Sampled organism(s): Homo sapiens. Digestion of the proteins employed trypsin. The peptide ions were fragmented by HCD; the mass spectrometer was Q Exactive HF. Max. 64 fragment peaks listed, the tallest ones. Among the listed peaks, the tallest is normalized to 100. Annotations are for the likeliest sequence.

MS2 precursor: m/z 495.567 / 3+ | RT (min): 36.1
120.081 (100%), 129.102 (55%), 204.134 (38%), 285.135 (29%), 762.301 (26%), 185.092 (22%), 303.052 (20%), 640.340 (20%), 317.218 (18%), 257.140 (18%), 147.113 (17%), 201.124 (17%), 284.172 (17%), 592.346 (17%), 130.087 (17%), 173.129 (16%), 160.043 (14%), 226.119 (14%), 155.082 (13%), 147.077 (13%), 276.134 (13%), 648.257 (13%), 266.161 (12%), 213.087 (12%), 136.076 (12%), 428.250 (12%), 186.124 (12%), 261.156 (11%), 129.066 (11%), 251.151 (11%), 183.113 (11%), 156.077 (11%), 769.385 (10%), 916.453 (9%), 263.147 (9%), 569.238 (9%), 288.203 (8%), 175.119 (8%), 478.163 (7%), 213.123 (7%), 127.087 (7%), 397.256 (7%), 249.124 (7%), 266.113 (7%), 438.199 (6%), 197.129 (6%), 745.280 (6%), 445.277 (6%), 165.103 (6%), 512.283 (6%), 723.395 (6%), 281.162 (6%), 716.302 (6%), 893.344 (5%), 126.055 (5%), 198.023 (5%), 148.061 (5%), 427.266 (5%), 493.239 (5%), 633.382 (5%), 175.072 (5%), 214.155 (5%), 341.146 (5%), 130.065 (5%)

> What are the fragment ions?
imm(F): 120.081
y1-H2O: 129.102
y1-NH3: 130.087
y1: 147.113
a2: 185.092
b2: 213.087
internal-PAG: 226.119
b3-H2O: 266.113
y2-H2O: 266.161
y2: 284.172
b4: 341.146
y3: 397.256
b5: 438.199
y4: 512.283
b6: 569.238
y6: 640.340
b7: 716.302
y7: 769.385
y8: 916.453

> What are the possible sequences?
DPAGPMFEGADIHK
Reliability: 99%

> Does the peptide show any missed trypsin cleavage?
None present.

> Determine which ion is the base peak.
That peak, m/z 120.081, is imm(F): the immonium ion of phenylalanine.

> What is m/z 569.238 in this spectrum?
m/z 569.238 is assigned as b6, that is, the first 6 residues (DPAGPM), charge 1+.